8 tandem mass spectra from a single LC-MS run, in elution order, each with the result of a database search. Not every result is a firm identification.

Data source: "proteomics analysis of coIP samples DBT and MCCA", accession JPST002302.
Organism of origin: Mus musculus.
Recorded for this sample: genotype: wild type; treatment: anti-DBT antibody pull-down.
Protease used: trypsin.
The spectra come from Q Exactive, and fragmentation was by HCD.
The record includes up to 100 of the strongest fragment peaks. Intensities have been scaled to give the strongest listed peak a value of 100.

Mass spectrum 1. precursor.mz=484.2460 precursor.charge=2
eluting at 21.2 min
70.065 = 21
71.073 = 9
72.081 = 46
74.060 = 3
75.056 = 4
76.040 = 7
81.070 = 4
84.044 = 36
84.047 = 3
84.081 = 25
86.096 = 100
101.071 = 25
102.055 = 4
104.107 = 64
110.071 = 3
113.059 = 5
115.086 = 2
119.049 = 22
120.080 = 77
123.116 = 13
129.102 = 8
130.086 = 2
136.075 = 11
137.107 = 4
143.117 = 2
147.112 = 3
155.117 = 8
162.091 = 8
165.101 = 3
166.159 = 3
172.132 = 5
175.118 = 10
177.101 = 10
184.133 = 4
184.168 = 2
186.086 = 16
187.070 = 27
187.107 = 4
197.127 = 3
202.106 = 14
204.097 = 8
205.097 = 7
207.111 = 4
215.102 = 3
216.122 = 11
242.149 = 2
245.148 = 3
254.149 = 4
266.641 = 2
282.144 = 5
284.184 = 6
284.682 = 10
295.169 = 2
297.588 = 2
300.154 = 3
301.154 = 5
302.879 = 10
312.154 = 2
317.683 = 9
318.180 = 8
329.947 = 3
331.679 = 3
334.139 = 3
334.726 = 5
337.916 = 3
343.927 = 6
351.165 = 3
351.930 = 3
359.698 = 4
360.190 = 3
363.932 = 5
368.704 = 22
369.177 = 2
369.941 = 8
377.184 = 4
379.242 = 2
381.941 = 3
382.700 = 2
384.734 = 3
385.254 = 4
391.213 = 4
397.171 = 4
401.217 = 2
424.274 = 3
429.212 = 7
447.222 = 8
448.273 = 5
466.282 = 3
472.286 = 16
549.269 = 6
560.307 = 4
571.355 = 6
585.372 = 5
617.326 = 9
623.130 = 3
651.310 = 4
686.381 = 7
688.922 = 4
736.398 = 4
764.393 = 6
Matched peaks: 76.04 -> y1 +G | 204.10 -> y2 +Q | 351.17 -> y3 +F | 318.18 -> b2 +(+26.02)-YK | 447.22 -> b3 +E | 560.31 -> b4 +L | 617.33 -> b5 +G | 764.39 -> b6 +F | 382.70 -> b6²⁺ | 186.09 -> y2-H2O | 187.07 -> y2-NH3 | 334.14 -> y3-NH3 | 301.15 -> b2-NH3 | 429.21 -> b3-H2O | 162.09 -> a1 | 736.40 -> a6 | 282.14 -> ELG-H2O internal | 300.15 -> ELG internal | 84.04 -> immonium E-H2O | 84.08 -> immonium K-NH3 | 86.10 -> immonium L/I | 101.07 -> immonium Q | 102.06 -> immonium E | 120.08 -> immonium F | 136.08 -> immonium Y
Leading candidate: (+26.02)-YKELGFQG
Probability: 70%

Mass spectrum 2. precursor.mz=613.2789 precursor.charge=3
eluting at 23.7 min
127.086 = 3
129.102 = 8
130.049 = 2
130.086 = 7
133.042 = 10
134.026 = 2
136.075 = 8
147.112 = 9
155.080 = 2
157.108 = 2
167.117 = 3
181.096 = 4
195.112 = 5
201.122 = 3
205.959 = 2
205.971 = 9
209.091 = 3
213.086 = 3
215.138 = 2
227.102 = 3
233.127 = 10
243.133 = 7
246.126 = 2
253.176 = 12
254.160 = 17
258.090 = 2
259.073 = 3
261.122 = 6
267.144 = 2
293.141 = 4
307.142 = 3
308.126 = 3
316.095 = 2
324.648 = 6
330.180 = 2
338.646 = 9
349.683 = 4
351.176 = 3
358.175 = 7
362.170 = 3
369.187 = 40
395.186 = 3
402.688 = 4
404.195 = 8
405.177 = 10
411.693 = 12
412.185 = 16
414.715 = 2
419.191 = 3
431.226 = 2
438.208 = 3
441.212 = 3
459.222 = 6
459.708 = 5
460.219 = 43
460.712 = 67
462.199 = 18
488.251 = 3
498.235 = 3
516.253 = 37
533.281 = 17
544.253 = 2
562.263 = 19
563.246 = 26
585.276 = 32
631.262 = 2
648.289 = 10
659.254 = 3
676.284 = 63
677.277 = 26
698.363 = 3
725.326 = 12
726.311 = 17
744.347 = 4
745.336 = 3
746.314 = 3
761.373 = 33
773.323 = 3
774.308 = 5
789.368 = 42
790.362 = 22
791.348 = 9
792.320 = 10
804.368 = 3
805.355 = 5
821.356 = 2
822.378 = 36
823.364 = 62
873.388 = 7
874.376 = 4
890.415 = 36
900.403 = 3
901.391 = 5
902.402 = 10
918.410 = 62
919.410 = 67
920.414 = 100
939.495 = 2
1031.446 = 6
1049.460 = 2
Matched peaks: 147.11 -> y1 +K | 726.31 -> y7 | 823.36 -> y8 +P | 412.19 -> y8²⁺ | 920.41 -> y9 +P | 460.71 -> y9²⁺ | 1049.46 -> y10 +E | 130.09 -> y1-NH3 | 201.12 -> y2-NH3 | 805.36 -> y8-H2O | 902.40 -> y9-H2O | 1031.45 -> y10-H2O | 516.25 -> LSWE internal
Leading candidate: DSVTLSWEPPLIDGGAK with an iron(III) ion in place of three protons (+52.911 Da) (unlocalised)
Probability: 30%

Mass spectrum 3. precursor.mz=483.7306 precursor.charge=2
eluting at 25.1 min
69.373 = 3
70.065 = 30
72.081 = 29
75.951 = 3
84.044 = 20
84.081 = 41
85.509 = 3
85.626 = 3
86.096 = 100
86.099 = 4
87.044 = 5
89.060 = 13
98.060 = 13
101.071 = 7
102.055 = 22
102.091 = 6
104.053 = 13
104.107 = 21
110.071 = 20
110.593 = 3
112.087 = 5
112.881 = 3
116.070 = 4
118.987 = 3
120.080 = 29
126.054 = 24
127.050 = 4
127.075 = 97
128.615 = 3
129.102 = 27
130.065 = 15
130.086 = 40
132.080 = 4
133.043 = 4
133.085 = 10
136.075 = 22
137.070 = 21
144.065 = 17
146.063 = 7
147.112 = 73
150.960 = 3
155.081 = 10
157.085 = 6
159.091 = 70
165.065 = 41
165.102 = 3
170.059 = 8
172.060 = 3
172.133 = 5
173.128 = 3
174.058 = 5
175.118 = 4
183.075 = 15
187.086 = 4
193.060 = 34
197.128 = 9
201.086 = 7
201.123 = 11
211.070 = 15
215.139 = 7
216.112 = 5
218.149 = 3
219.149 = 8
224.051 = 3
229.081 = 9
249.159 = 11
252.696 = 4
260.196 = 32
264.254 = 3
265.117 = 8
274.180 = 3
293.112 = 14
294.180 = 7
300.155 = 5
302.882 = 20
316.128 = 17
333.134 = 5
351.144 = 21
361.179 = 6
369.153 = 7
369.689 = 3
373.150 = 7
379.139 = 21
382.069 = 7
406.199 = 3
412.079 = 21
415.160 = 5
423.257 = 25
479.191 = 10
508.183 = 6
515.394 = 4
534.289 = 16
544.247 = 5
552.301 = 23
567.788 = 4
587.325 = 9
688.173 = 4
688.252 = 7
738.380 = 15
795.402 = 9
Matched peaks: 147.11 -> y1 +K | 260.20 -> y2 +L | 423.26 -> y3 +Y | 552.30 -> y4 +E | 738.38 -> y5 +W | 369.69 -> y5²⁺ | 795.40 -> y6 +G | 172.06 -> b1 +(+42.01)-E | 229.08 -> b2 +G | 415.16 -> b3 +W | 129.10 -> y1-H2O | 130.09 -> y1-NH3 | 534.29 -> y4-H2O | 361.18 -> y5-NH3²⁺ | 211.07 -> b2-H2O | 144.07 -> a1 | 201.09 -> a2 | 373.15 -> GWE internal | 406.20 -> EYL internal | 479.19 -> WEY internal | 84.04 -> immonium E-H2O | 84.08 -> immonium K-NH3 | 86.10 -> immonium L/I | 102.06 -> immonium E | 136.08 -> immonium Y | 159.09 -> immonium W
Leading candidate: (+42.01)-EGWEYLK
Probability: 90%
Modifications: acetylation on the N-terminus; Molecular formula: C46H63N9O14; Monoisotopic mass: 965.4494 Da; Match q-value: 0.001; Protein match: MICOS complex subunit MIC13 (Micos13, Q8R404); Location: 109-115

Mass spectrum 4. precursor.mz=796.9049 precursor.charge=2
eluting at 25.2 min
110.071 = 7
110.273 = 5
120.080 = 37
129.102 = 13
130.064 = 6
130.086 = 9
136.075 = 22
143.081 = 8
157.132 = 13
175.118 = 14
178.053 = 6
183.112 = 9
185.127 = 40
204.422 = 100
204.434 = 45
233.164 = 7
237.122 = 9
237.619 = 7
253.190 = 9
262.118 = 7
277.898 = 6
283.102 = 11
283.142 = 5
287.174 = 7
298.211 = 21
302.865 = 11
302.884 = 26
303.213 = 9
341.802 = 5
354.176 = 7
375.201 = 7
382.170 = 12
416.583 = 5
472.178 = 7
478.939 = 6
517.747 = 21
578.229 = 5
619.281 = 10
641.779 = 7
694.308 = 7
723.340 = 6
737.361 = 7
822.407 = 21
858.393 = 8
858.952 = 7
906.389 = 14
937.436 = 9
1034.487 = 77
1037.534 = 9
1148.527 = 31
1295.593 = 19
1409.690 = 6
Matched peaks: 303.21 -> y2 +RK | 723.34 -> y5 +SW(+31.99)D | 822.41 -> y6 +V | 937.44 -> y7 +D | 1034.49 -> y8 +P | 517.75 -> y8²⁺ | 1148.53 -> y9 +N | 1295.59 -> y10 +F | 185.13 -> b2 +LA | 298.21 -> b3 +L | 129.10 -> y1-H2O | 130.09 -> y1-NH3 | 619.28 -> y4-NH3 | 157.13 -> a2 | 262.12 -> FN internal | 375.20 -> LFN internal | 120.08 -> immonium F
Leading candidate: LALFNPDVSW(+31.99)DRK
Probability: 85%
Modifications: dioxidation on W10; Molecular formula: C72H109N19O22; Monoisotopic mass: 1591.7995 Da; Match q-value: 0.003; Protein match: Cytochrome c oxidase subunit NDUFA4 (Ndufa4, Q62425); Location: 36-48

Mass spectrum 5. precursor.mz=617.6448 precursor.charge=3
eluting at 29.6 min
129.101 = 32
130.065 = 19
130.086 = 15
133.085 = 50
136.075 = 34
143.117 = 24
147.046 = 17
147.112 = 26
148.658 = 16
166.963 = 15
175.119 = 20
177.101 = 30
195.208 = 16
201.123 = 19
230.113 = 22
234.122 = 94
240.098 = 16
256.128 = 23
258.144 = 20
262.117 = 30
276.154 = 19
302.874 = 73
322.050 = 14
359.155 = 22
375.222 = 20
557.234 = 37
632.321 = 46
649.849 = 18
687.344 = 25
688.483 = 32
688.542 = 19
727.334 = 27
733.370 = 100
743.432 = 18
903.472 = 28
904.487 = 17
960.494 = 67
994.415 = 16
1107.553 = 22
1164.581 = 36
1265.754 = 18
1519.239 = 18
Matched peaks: 147.11 -> y1 +K | 276.15 -> y2 +E | 375.22 -> y3 +V | 632.32 -> y5 +Q(+0.98)Q | 733.37 -> y6 +T | 903.47 -> y8 +GL | 960.49 -> y9 +G | 1107.55 -> y10 +F | 1164.58 -> y11 +G | 262.12 -> b2 +NF | 687.34 -> b7 | 129.10 -> y1-H2O | 130.09 -> y1-NH3 | 258.14 -> y2-H2O | 557.23 -> b6-NH3 | 727.33 -> b8-NH3 | 234.12 -> a2 | 256.13 -> GPT internal | 359.16 -> TQ(+0.98)Q internal
Leading candidate: NFGPTGIGFGGLTQ(+0.98)QVEK
Probability: 60%
Alternatives: NFGPTGIGFGGLTQQ(+0.98)VEK, 35%
Protein match: Cysteine and glycine-rich protein 3 (Csrp3, P50462); Location: 175-192

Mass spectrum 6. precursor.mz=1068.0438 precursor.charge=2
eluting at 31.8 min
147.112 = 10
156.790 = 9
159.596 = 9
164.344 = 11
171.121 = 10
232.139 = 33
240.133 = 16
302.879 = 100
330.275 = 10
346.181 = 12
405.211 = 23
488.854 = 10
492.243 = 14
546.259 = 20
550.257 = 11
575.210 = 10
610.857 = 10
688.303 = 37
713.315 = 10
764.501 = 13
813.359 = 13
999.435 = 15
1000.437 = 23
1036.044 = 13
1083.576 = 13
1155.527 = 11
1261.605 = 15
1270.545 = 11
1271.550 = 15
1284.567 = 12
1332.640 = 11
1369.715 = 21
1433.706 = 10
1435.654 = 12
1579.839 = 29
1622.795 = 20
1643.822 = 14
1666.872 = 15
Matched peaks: 232.14 -> y2 +GR | 346.18 -> y3 +N | 546.26 -> y5 +AE | 1261.61 -> y11 | 1332.64 -> y12 +A | 1433.71 -> y13 +T | 1643.82 -> y15 +PL | 405.21 -> b3 +EKF | 492.24 -> b4 +S | 1579.84 -> y15-CH4SO | 1666.87 -> y16-CH4SO | 240.13 -> b2-H2O | 1083.58 -> b10-H2O | 1036.04 -> parent-CH4SO²⁺
Leading candidate: EKFSPLTANLM(+15.99)N(+0.98)LLAENGR
Probability: 75%
Alternatives: EKFSPLTAN(+0.98)LM(+15.99)NLLAENGR, 10%

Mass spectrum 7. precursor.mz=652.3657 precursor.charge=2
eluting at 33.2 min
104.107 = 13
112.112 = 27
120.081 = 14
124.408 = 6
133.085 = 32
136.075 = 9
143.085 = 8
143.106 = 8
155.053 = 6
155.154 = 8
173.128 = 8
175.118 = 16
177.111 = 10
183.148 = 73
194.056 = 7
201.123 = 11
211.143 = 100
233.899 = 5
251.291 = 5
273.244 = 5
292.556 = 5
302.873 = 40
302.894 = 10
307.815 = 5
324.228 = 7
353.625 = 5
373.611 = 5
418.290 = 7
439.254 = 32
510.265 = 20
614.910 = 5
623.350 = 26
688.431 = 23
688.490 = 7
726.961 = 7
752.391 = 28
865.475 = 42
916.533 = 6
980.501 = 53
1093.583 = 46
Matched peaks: 175.12 -> y1 +R | 510.27 -> y4 +ATY | 623.35 -> y5 +I | 752.39 -> y6 +E | 865.48 -> y7 +I | 980.50 -> y8 +D | 1093.58 -> y9 +L | 211.14 -> b2 +(+26.02)-LA | 324.23 -> b3 +L | 439.25 -> b4 +D | 112.11 -> a1 | 183.15 -> a2 | 136.08 -> immonium Y
Leading candidate: (+26.02)-LALDIEIATYR
Probability: 40%
Alternatives: (+26.02)-LALDLEIATYR, 40%

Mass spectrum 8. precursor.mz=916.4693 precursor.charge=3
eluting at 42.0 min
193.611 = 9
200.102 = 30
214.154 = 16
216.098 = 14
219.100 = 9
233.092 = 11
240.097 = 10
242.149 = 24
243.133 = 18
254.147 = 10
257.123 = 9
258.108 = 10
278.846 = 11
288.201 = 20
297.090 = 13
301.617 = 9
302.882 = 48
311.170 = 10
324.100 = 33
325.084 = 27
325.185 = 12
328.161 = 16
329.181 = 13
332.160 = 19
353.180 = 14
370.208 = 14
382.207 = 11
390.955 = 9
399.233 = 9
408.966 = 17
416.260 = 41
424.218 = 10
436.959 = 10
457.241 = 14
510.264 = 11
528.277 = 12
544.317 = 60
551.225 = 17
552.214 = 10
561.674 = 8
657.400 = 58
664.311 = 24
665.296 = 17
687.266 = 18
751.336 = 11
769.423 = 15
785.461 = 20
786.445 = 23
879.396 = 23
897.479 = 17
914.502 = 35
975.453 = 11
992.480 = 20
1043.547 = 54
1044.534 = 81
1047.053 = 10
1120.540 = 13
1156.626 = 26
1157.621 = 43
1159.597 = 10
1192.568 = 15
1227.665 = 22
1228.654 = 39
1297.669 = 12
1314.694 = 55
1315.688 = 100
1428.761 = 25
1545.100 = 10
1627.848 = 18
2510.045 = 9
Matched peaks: 288.20 -> y2 +IR | 416.26 -> y3 +Q | 544.32 -> y4 +Q | 657.40 -> y5 +L | 785.46 -> y6 +Q | 914.50 -> y7 +E | 1043.55 -> y8 +E | 1156.63 -> y9 +L | 1227.67 -> y10 +A | 1314.69 -> y11 +S | 1627.85 -> y14 +AQ(+0.98)I | 324.10 -> b2 +YC(+57.02) | 551.23 -> b4 +VQ | 664.31 -> b5 +L | 751.34 -> b6 +S | 879.40 -> b7 +Q | 992.48 -> b8 +I | 1120.54 -> b9 +Q | 399.23 -> y3-NH3 | 897.48 -> y7-NH3 | 1297.67 -> y11-NH3 | 975.45 -> b8-NH3 | 311.17 -> QLS-H2O internal | 329.18 -> QLS internal | 370.21 -> QIQ internal | 457.24 -> QLSQ internal
Leading candidate: YC(+57.02)VQLSQIQAQ(+0.98)ISALEEQLQQIR
Probability: 45%